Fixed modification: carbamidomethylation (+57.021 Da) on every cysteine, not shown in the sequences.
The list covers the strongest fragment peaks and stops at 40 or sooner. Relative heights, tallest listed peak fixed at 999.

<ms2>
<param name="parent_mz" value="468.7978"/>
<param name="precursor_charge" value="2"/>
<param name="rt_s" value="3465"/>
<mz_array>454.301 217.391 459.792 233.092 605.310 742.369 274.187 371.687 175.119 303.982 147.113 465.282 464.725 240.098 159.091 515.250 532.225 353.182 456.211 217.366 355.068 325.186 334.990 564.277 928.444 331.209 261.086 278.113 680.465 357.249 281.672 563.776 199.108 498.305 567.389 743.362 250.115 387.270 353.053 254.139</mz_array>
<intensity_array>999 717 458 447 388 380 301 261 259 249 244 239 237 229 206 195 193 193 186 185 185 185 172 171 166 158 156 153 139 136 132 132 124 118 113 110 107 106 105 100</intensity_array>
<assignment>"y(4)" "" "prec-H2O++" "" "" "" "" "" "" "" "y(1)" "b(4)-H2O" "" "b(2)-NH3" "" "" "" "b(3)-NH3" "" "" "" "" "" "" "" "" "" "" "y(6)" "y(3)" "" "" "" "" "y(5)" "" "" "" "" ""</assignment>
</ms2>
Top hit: QQILPPLK (0.99)
Modified residues: none; Chemical formula: C44H77N11O11; Mass error: +0.7 ppm; Explained intensity: 29%; Backbone bonds with an ion: 5 of 7; Source protein: Synembryn (si:dkey-94f20.4, A0A8M9PWP6); Precursor neutral mass: 935.581 Da

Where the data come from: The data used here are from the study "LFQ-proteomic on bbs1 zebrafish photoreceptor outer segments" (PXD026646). Organism of origin: Danio rerio. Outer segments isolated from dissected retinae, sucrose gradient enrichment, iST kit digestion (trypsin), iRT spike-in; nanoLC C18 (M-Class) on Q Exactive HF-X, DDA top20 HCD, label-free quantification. Conditions of this sample: material: photoreceptor outer segments (retina); genotype: bbs1 knockout; time: adult, 5 months; extract: sucrose gradient enriched outer segments. Digestion protease: trypsin. Dissociation method: HCD.